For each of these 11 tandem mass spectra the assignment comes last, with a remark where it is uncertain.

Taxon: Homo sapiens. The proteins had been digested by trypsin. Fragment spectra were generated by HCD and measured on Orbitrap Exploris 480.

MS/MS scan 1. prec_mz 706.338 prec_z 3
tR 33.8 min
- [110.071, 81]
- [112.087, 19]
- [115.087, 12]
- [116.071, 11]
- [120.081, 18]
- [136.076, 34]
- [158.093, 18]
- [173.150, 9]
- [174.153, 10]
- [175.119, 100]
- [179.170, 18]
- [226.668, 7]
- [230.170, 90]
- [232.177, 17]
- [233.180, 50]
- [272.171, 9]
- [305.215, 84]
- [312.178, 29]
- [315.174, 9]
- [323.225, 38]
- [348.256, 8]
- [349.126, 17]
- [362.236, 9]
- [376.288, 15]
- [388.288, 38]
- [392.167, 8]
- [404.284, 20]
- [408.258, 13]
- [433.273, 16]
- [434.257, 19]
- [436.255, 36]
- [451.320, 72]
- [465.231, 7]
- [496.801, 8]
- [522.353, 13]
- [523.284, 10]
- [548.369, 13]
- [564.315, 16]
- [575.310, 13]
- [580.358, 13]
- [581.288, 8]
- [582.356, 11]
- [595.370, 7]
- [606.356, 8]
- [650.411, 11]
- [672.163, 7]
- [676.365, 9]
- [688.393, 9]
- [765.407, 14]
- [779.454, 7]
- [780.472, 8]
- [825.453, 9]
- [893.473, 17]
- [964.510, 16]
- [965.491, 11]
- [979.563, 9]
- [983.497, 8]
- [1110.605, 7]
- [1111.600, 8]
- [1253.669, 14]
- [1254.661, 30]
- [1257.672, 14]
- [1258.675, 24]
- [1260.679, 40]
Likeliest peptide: (tmtpro)-EMVATQQEM(ox)M(ox)DAQLR (very low); alternatively (tmtpro)-EM(ox)VATQQEM(ox)MDAQLR (very low); alternatively (tmtpro)-EM(ox)VATQQEMM(ox)DAQLR (very low)
The doubt is over which residue is modified.
Precursor neutral mass: 2115.992 Da
Interpreted peaks (best match):
112.087: imm. R-NH3
158.093: y1-NH3
175.119: y1
305.215: cleaved tag
434.257: b1
964.510: b6

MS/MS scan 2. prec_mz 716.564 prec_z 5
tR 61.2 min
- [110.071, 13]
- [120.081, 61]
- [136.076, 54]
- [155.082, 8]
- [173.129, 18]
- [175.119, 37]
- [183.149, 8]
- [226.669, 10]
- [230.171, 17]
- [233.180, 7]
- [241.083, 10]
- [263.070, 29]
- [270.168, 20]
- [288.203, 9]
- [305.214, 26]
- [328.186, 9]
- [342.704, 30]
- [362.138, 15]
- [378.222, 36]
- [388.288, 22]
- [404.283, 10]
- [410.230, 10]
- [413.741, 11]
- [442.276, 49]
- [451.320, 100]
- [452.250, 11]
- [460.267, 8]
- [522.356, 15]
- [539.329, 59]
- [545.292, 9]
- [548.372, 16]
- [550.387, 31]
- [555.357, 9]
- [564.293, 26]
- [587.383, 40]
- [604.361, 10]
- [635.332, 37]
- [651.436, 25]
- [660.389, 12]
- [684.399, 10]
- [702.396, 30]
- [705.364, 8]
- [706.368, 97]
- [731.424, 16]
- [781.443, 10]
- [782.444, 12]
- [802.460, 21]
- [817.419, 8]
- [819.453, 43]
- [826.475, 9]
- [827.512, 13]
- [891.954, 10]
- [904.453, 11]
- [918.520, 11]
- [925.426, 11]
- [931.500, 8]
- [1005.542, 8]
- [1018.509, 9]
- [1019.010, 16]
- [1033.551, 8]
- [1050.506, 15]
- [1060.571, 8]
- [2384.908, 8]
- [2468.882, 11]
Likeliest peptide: (tmtpro)-SGDAAIVDM(ox)VPGK(tmtpro)PM(ox)CVESFSDYPPLGR (high)
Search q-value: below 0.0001; Precursor neutral mass: 3577.784 Da
Interpreted peaks:
120.081: imm. F
136.076: imm. Y
155.082: PG internal
175.119: y1
263.070: DM(ox) internal
270.168: y5 2+
305.214: cleaved tag
328.186: IVD internal
362.138: VDM(ox) internal
442.276: y4
539.329: y5
564.293: b3
587.383: PGK(tmtpro) internal
635.332: b4
702.396: y6
706.368: b5
817.419: y7
819.453: b6
904.453: y8
918.520: b7
1033.551: b8

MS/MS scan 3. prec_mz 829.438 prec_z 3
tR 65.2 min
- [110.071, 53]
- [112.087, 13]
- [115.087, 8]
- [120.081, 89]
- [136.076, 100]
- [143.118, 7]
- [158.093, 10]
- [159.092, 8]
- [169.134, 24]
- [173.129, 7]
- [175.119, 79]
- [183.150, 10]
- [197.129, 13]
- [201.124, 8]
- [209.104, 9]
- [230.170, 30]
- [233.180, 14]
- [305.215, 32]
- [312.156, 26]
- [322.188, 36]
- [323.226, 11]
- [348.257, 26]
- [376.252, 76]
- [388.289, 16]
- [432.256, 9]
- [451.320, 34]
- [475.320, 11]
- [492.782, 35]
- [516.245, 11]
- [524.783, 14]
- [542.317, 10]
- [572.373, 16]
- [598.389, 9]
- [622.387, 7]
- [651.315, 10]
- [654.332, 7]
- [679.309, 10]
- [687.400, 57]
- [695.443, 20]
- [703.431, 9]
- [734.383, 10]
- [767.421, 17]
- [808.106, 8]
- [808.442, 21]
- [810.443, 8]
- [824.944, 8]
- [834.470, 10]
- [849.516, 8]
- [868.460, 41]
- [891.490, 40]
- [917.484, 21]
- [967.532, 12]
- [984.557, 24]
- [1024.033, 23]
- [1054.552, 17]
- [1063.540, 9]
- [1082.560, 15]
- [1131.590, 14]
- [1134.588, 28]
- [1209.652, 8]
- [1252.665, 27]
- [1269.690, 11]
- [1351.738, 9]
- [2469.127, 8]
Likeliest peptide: (tmtpro)-APVDFGYVGIDSILEQM(ox)RR (high)
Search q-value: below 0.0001; Precursor neutral mass: 2485.292 Da
Interpreted peaks:
112.087: imm. R-NH3
120.081: imm. F
136.076: imm. Y
158.093: y1-NH3
175.119: y1
305.215: cleaved tag
312.156: PVD internal
348.257: a1
376.252: b1
492.782: y8-CH4SO 2+
516.245: PVDFG internal
524.783: y8 2+
542.317: y4-CH4SO
572.373: b3
679.309: PVDFGY internal
687.400: b4
808.106: precursor-CH4SO 3+
808.442: precursor-CH4SO 3+ M+1
834.470: b5
891.490: b6
984.557: y8-CH4SO
1054.552: b7
1269.690: y11-CH4SO

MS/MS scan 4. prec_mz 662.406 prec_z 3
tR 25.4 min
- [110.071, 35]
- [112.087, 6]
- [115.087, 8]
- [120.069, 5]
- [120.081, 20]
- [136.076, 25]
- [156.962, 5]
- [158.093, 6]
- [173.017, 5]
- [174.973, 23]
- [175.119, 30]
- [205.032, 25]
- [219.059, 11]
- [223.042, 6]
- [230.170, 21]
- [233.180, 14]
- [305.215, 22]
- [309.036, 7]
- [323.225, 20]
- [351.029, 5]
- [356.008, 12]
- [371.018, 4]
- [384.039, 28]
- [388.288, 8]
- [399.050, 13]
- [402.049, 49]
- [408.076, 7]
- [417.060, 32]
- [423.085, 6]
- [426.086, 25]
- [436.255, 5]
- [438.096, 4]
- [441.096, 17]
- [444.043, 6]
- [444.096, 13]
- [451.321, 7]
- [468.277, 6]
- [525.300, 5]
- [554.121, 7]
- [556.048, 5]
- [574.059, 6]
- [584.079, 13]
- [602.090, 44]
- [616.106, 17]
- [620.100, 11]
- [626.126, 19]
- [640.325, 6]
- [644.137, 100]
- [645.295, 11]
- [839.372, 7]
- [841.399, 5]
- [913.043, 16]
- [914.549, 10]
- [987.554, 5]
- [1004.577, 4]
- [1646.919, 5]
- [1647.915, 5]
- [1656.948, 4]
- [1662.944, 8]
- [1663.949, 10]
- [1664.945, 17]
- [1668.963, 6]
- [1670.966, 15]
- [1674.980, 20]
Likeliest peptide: (tmtpro)-MK(tmtpro)LPGRENK(tmtpro) (high)
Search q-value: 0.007; Precursor neutral mass: 1984.196 Da
Interpreted peaks:
112.087: imm. R-NH3
305.215: cleaved tag
436.255: b1
451.321: y1
987.554: y6-NH3
1004.577: y6

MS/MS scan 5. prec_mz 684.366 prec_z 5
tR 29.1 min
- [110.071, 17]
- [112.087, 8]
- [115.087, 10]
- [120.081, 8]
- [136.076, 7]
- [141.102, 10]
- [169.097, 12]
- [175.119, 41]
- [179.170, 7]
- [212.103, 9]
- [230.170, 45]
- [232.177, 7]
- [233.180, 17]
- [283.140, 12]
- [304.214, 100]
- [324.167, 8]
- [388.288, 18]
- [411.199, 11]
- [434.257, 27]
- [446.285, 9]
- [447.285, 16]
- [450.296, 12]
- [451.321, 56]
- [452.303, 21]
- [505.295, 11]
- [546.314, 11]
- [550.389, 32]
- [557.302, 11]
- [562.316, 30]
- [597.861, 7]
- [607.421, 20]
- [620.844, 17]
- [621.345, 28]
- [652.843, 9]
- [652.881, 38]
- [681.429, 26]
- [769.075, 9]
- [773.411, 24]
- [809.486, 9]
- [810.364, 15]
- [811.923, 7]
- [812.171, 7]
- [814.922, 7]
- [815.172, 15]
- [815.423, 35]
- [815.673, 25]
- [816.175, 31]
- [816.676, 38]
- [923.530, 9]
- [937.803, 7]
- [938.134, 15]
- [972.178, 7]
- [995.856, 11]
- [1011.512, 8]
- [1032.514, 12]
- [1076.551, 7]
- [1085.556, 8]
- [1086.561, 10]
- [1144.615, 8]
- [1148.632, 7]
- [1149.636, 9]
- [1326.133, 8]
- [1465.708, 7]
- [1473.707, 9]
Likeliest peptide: (tmtpro)-EAGPNPSRPTSWK(tmtpro)SEGSMSTDK(tmtpro)R (high)
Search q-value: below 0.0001; Precursor neutral mass: 3416.794 Da
Interpreted peaks:
112.087: imm. R-NH3
175.119: y1
304.214: y2 2+
434.257: b1
505.295: b2
557.302: b8 2+
562.316: b3
607.421: y2
769.075: y15 3+
773.411: b5
937.803: b21 3+
938.134: b21 3+ M+1

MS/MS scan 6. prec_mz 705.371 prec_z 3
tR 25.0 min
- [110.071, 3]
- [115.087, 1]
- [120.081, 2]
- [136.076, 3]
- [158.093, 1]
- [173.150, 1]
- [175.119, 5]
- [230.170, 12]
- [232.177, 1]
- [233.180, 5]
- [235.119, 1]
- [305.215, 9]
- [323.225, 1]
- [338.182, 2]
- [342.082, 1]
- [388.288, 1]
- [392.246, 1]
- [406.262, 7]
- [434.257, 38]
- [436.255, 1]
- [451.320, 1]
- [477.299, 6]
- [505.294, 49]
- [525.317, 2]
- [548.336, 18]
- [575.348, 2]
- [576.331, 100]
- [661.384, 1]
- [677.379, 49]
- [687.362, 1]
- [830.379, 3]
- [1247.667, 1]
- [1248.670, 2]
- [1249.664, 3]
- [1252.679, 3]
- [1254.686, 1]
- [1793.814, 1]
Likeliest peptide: (tmtpro)-MDDK(tmtpro)SVPHEEYR (high)
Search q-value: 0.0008; Precursor neutral mass: 2113.091 Da
Interpreted peaks:
110.071: imm. H
136.076: imm. Y
158.093: y1-NH3
175.119: y1
305.215: cleaved tag
338.182: y2
436.255: b1
830.379: y6

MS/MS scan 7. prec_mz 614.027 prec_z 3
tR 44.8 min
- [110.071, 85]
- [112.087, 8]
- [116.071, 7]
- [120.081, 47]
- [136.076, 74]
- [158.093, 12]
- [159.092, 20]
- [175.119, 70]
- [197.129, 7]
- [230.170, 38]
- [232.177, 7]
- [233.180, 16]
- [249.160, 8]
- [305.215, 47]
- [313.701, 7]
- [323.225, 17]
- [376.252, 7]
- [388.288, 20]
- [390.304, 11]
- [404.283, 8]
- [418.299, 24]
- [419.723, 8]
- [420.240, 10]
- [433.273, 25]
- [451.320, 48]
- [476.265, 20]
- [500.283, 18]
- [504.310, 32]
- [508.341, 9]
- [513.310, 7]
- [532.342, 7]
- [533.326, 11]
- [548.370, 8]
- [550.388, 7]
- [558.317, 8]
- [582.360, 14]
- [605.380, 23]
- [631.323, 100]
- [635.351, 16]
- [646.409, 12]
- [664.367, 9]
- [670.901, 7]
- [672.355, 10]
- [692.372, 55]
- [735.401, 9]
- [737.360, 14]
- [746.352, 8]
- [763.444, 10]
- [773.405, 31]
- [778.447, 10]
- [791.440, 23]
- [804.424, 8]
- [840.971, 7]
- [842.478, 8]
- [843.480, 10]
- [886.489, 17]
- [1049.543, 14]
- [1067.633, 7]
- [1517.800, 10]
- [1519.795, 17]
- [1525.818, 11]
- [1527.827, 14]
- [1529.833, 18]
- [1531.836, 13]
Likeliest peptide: (tmtpro)-IK(tmtpro)MIDMPVER (very high)
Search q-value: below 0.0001; Precursor neutral mass: 1839.059 Da
Interpreted peaks:
112.087: imm. R-NH3
158.093: y1-NH3
175.119: y1
305.215: cleaved tag
390.304: a1
418.299: b1
500.283: y4
605.380: b5 2+
631.323: y5
670.901: b6 2+
746.352: y6

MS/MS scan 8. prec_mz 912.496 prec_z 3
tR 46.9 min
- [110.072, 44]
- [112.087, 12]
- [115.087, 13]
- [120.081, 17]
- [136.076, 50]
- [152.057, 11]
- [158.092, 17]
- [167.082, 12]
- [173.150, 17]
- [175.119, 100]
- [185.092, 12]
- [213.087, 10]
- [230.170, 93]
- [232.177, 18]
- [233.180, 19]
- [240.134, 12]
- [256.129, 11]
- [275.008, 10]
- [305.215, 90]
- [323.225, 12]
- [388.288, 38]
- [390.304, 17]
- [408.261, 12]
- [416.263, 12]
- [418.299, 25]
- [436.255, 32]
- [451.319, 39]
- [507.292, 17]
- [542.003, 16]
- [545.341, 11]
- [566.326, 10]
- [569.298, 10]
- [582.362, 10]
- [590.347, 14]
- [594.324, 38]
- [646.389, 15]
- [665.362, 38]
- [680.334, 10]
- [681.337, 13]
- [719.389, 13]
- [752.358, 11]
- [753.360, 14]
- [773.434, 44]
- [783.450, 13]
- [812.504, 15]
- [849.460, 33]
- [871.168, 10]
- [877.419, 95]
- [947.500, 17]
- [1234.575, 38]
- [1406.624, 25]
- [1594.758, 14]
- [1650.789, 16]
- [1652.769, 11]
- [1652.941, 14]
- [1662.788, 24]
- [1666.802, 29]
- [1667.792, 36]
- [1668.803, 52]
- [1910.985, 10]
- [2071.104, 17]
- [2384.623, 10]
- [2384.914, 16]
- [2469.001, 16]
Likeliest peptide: (tmtpro)-MASAPASYGSTTTK(tmtpro)PMGLLSR (high)
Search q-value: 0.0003; Precursor neutral mass: 2734.466 Da
Interpreted peaks:
112.087: imm. R-NH3
136.076: imm. Y
158.092: y1-NH3
175.119: y1
240.134: APA internal
256.129: SAP internal
305.215: cleaved tag
408.261: a1
436.255: b1
507.292: b2
545.341: y5
566.326: a3
594.324: b3
665.362: b4
773.434: y7
1652.941: y13
2071.104: y17

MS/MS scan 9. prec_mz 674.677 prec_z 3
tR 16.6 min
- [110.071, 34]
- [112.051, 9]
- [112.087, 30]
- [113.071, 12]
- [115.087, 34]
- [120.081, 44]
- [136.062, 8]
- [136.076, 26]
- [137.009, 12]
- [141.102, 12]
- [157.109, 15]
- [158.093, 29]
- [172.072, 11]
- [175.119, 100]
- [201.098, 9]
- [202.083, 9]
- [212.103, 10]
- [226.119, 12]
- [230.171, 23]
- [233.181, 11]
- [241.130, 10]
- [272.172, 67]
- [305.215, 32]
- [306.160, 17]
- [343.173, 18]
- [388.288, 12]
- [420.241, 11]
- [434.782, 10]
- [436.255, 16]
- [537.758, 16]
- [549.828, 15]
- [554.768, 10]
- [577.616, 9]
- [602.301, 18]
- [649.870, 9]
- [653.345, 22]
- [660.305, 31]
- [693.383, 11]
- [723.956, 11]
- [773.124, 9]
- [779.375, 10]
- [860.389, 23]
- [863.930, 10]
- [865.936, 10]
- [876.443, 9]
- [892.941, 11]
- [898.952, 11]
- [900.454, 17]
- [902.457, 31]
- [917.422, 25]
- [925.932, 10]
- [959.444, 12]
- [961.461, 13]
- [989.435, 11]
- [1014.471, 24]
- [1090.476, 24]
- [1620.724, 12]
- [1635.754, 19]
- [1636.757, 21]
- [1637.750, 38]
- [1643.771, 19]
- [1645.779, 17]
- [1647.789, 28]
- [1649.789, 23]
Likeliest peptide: (tmtpro)-MK(tmtpro)TEAESNSNM(ox)R (very high)
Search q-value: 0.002; Precursor neutral mass: 2021.009 Da
Interpreted peaks:
112.087: imm. R-NH3
157.109: y1-H2O
158.093: y1-NH3
175.119: y1
305.215: cleaved tag
434.782: b2 2+
436.255: b1
549.828: b4 2+
649.870: b6 2+
653.345: precursor-CH4SO 3+
660.305: y6-CH4SO
693.383: b7 2+
860.389: y8-CH4SO
989.435: y9-CH4SO
1090.476: y10-CH4SO

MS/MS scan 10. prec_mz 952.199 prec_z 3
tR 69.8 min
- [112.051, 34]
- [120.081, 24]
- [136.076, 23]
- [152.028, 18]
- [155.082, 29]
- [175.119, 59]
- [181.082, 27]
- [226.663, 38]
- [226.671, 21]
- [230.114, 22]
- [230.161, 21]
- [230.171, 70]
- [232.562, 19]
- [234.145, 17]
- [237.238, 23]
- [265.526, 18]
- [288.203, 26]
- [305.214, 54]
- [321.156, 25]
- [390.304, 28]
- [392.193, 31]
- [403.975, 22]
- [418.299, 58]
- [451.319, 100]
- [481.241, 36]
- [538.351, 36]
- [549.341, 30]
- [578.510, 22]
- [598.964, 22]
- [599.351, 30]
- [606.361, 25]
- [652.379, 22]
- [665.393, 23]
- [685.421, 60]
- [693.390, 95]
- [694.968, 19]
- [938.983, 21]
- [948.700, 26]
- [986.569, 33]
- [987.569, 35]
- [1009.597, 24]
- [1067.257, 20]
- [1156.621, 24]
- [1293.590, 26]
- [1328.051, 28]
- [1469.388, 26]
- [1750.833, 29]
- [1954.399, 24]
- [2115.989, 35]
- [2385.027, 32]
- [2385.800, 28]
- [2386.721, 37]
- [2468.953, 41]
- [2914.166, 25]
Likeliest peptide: (tmtpro)-LMGSPPVPGPSAALTTM(ox)QLFSK(tmtpro) (high)
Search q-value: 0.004; Precursor neutral mass: 2853.575 Da
Interpreted peaks:
120.081: imm. F
230.114: SAA internal
305.214: cleaved tag
390.304: a1
418.299: b1
451.319: y1
481.241: PGPSAA internal
538.351: y2
549.341: b2
606.361: b3
665.393: a4
685.421: y3
693.390: b4
986.569: b7
987.569: b7 M+1
1009.597: y6-CH4SO

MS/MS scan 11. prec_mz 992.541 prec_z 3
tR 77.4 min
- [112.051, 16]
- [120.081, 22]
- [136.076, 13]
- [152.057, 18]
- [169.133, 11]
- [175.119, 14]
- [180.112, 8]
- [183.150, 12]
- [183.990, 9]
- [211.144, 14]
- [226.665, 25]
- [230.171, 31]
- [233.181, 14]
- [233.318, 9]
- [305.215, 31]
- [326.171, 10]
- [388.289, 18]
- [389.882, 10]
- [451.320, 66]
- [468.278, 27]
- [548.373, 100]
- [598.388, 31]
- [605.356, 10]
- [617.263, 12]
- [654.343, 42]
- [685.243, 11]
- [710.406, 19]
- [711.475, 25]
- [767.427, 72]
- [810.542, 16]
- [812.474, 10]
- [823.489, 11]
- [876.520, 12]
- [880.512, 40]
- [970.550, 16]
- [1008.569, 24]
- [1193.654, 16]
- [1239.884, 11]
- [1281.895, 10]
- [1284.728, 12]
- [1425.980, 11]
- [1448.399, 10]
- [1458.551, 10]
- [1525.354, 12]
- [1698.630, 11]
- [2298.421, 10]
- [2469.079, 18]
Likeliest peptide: (tmtpro)-YADLLQANPLDTGAM(ox)GDVVIFK(tmtpro) (high)
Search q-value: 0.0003; Precursor neutral mass: 2974.601 Da
Interpreted peaks:
120.081: imm. F
136.076: imm. Y
183.150: PL-CO internal
211.144: PL internal
305.215: cleaved tag
326.171: PLD internal
451.320: y1
468.278: b1
598.388: y2
654.343: b3
711.475: y3
767.427: b4
810.542: y4
880.512: b5
1008.569: b6
1193.654: b8